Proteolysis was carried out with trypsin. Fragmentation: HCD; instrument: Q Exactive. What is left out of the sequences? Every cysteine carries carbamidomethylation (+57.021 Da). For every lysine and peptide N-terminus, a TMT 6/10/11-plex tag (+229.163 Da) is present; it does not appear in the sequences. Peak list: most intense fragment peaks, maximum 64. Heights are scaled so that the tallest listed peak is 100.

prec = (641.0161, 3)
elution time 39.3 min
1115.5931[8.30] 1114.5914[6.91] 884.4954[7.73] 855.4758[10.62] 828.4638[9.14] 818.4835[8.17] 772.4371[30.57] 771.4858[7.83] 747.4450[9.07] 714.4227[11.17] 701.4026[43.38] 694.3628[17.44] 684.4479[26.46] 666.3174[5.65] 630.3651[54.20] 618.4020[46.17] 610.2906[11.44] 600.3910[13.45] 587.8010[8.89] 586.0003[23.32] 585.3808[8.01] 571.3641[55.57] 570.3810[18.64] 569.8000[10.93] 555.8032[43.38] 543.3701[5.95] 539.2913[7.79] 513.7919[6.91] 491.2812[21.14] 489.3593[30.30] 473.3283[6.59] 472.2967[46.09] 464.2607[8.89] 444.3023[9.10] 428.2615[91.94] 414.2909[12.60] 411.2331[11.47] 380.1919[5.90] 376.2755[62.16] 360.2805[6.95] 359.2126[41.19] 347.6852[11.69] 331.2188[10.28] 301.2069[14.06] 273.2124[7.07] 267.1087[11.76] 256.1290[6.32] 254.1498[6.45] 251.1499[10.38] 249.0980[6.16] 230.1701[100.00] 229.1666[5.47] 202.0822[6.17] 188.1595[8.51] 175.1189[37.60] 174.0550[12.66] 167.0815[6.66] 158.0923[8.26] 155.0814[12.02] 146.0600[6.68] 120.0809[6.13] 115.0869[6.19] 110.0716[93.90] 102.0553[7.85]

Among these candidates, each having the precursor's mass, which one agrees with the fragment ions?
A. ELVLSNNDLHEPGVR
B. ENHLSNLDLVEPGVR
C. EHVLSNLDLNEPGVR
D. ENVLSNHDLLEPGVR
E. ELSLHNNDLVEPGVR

Final answer: A, ELVLSNNDLHEPGVR.

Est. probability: 0.99
Annotated peaks: 175.1189 y1 | 428.2615 y4 | 694.3628 y6 | 347.6852 y6++ | 359.2126 b1 | 472.2967 b2 | 571.3641 b3 | 684.4479 b4 | 771.4858 b5 | 1114.5914 b8 | 158.0923 y1-NH3 | 411.2331 y4-NH3 | 539.2913 y5-H2O | 610.2906 y11-H2O++ | 331.2188 a1 | 444.3023 a2 | 543.3701 a3 | 254.1498 PGV internal | 380.1919 LHE internal | 102.0553 immonium E | 110.0716 immonium H | 230.1701 whole tag | 1115.5931 b8 isotope